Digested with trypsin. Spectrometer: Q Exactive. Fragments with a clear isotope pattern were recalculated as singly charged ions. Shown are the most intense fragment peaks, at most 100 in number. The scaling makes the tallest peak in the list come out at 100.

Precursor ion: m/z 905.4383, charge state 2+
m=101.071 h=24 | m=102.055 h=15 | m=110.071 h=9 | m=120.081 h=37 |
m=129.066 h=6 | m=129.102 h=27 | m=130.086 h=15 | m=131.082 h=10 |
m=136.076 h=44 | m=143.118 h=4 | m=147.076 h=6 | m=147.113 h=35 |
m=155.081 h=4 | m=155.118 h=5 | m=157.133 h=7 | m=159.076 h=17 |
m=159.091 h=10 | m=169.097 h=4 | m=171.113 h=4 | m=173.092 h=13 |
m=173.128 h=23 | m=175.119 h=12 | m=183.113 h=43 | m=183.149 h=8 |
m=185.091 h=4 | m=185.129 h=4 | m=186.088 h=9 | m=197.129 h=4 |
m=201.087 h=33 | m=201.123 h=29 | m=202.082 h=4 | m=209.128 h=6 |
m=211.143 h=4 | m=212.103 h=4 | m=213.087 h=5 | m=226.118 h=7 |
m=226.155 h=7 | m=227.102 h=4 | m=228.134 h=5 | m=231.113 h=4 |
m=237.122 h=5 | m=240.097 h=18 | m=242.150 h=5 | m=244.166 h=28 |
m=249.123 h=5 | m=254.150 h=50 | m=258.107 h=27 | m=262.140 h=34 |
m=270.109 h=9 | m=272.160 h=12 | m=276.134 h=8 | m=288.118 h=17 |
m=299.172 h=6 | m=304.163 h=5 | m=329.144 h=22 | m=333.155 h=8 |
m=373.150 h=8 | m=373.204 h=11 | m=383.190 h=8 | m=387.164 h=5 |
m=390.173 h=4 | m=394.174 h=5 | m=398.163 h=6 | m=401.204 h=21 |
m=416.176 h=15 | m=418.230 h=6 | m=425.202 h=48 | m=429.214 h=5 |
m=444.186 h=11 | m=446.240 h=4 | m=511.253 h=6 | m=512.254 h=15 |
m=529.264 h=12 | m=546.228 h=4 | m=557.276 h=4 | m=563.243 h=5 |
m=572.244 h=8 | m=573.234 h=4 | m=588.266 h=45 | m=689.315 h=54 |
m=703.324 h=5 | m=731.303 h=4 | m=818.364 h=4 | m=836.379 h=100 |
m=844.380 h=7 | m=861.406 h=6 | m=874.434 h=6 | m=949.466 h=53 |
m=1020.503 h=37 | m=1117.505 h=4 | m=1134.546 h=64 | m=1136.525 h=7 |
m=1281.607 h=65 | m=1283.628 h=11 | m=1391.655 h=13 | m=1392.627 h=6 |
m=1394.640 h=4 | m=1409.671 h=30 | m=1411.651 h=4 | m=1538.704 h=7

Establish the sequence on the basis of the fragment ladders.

The precursor m/z of 905.4383 at charge 2+ translates to a neutral mass of 1808.862 Da.

y ladder, starting at 19.018 for water plus a proton, read from the C-terminus:
y1 147.113: +128.095 = K
y2 262.140: +115.027 = D
y3 425.202: +163.062 = Y
y4 588.266: +163.064 = Y
y5 689.315: +101.049 = T
y6 836.379: +147.064 = F
y7 949.466: +113.087 = L/I
y8 1020.503: +71.037 = A
y9 1134.546: +114.043 = N
y10 1281.607: +147.061 = F
y11 1409.671: +128.064 = Q
y12 1538.704: +129.033 = E
Last y ion to MH+: 271.17 = a gap of unknown composition

We read the b series from the N-terminus, starting from a proton (1.007):
b2 201.123: +200.116 = a gap that could be L/I + S, or T + V
b3 272.160: +71.037 = A
b4 401.204: +129.044 = E
b5 529.264: +128.060 = Q
b? 861.406: +332.142 = a gap of unknown composition

Reading, N- to C-terminus: <200.116>AEQFNALFTYYDK (unresolved stretches are given as masses). Leu and Ile weigh the same, so both are written L.

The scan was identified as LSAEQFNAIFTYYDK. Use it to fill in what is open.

The gap of 200.116 is LS, calculated 200.116.
Total: 1808.862 Da calculated, 1808.862 Da from the precursor.

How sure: 99%
Peak labels:
y1 147.113
y2 262.140
y3 425.202
y4 588.266
y5 689.315
y6 836.379
y7 949.466
y8 1020.503
y9 1134.546
y10 1281.607
y11 1409.671
y12 1538.704
b2 201.123
b3 272.160
b4 401.204
b5 529.264
b8 861.406
y1-18 129.102
y1-17 130.086
y6-18 818.364
y11-18 1391.655
b2-18 183.113
b3-18 254.150
b4-18 383.190
b5-18 511.253
b8-17 844.380
a2 173.128
a3 244.166
int SA-28 131.082
int AI-28 157.133
int SA 159.076
int AE-28 173.092
int AI 185.129
int NA 186.088
int AE 201.087
int FT-18 231.113
int EQ-18 240.097
int FT 249.123
int EQ 258.107
int SAE-18 270.109
int QF 276.134
int SAE 288.118
int NAI 299.172
int AEQ 329.144
int FNA 333.155
int SAEQ 416.176
int FNAI 446.240
Q immonium 101.071
E immonium 102.055
F immonium 120.081
Y immonium 136.076